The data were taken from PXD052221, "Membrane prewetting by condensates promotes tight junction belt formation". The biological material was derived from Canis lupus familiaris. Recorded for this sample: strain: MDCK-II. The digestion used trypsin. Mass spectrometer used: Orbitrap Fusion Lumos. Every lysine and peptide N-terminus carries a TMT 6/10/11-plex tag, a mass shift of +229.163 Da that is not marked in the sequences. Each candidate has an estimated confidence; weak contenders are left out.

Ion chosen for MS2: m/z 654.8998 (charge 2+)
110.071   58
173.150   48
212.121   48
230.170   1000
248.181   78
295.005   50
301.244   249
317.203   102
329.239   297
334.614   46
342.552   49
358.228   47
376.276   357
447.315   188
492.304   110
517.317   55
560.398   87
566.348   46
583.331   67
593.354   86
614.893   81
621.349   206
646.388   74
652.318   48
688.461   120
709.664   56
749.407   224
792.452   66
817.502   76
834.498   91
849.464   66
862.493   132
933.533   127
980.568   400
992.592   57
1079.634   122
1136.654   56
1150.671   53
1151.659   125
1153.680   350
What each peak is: 376.276 is y1 +K, 447.315 is y2 +A, 560.398 is y3 +L, 688.461 is y4 +Q, 817.502 is y5 +E, 980.568 is y6 +Y, 329.239 is b1 +V, 492.304 is b2 +Y, 621.349 is b3 +E, 749.407 is b4 +Q, 862.493 is b5 +L, 933.533 is b6 +A, 301.244 is a1, 593.354 is a3, 834.498 is a5, 646.388 is precursor-NH3(2+), 230.170 is cleaved tag
Sequence: VYEQLAK
Conf.: 0.99
Other candidates: nothing close
PTMs: only the fixed ones
Chemical formula: C55[13C]8H103N11[15N]2O16
Bonds covered: 6 of 6
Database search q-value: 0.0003
From protein: Protein UXT (UXT, A0A8I3QYI6)
Residues: 44-50
Protein's organism: Canis lupus
Stretches of unproven order: none